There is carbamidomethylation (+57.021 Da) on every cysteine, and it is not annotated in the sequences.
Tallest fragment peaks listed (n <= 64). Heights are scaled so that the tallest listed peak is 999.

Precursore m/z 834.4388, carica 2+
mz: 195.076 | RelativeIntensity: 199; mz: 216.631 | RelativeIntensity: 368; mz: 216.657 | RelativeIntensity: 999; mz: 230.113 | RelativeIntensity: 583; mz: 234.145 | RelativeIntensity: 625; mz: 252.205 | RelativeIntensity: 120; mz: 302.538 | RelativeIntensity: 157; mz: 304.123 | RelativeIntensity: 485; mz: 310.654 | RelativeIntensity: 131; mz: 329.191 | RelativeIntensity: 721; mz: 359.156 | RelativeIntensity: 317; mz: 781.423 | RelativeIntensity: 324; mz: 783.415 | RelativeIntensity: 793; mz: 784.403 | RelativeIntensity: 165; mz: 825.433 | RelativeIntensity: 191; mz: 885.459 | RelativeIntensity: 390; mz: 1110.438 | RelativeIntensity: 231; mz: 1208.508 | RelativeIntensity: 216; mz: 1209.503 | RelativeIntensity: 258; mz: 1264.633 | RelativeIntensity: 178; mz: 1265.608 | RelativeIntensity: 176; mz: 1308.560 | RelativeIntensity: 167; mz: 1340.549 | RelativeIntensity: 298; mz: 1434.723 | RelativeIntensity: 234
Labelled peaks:
y2 234.145
internal TADA 359.156
b7 783.415
prec-H2O++ 825.433
y9 885.459
b12 1264.633
b14 1434.723
Rank 1: ERGQQLAPPTADAVSK - 60%
Measured neutral mass: 1666.863 Da

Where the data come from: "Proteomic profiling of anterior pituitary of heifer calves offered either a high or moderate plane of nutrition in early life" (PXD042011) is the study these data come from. The sample was sourced from Bos taurus. Sample details: material: anterior pituitary; treatment: high plane of nutrition; time: 21 weeks of age. The protein sample was treated with trypsin for digestion. Instrument = Q Exactive HF; fragmentation = HCD.